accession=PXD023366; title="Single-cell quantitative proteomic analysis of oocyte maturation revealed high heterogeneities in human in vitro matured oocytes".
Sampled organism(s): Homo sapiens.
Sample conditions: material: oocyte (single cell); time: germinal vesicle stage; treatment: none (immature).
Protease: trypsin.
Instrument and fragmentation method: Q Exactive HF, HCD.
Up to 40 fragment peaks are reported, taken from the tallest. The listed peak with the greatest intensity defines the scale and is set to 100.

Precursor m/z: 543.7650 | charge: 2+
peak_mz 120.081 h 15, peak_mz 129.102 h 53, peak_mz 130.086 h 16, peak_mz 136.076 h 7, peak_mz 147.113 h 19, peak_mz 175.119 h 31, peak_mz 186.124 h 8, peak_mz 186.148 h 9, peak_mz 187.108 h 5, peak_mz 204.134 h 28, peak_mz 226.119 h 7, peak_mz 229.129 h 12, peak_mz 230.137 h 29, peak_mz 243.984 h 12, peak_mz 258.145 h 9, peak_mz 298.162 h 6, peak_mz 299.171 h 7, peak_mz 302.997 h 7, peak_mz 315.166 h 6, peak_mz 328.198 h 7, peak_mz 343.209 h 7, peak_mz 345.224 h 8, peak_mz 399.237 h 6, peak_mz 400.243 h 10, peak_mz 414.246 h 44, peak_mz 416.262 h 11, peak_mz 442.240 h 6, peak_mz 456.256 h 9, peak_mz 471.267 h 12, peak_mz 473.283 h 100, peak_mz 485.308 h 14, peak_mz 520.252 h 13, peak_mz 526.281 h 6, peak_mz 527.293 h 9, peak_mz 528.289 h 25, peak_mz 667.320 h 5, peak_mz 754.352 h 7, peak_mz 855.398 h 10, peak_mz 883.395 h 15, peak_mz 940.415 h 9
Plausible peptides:
1. FRTDFSEGK (prob. 99%)
Mods: none; Theoretical neutral mass: 1085.5142 Da; Mass error: +1.2 ppm
Peaks accounted for: {"y1": 147.113, "y2": 204.134, "b4": 520.252, "b5": 667.320, "b6": 754.352, "b7": 883.395, "b8": 940.415, "y1-H2O": 129.102, "y1-NH3": 130.086, "y2-H2O": 186.124, "y2-NH3": 187.108, "y3-H2O": 315.166, "a7": 855.398, "immonium F": 120.081}